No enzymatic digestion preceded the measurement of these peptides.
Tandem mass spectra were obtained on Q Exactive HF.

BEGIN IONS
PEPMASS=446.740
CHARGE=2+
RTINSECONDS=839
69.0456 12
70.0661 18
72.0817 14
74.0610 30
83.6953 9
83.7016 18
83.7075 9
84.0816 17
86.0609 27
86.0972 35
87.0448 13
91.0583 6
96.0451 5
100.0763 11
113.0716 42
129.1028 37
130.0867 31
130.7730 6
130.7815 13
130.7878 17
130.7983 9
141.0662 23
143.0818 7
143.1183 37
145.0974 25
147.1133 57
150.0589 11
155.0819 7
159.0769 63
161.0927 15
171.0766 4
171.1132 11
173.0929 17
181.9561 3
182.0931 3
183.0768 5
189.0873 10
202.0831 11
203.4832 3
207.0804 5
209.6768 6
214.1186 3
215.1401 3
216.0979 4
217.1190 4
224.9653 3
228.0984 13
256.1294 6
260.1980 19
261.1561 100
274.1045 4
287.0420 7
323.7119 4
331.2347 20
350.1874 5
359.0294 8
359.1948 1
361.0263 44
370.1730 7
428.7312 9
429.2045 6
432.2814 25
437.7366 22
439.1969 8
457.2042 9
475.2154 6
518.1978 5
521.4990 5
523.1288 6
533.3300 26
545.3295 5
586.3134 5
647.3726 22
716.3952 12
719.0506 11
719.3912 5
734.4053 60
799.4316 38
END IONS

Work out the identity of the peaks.
74.0610 = Imm-T, 84.0816 = Imm-K-NH3, 86.0972 = Imm-L/I, 129.1028 = y1-H2O, 130.0867 = y1-NH3, 141.0662 = b2-H2O, 147.1133 = y1, 159.0769 = b2, 228.0984 = b3-H2O, 260.1980 = y2, 331.2347 = y3, 359.1948 = y7-NH3^2, 432.2814 = y4, 437.7366 = precursor-H2O^2, 533.3300 = y5, 647.3726 = y6, 716.3952 = y7-H2O, 734.4053 = y7

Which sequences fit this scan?
GTSNTTAIK - very high

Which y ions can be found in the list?
y1, y2, y3, y4, y5, y6 and y7.

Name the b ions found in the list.
b2.

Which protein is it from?
Retinoblastoma-binding protein 5 (RBBP5, Q15291), residues 194 to 202.

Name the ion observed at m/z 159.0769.
m/z 159.0769, ion b2, the first 2 residues (GT), charge 1+.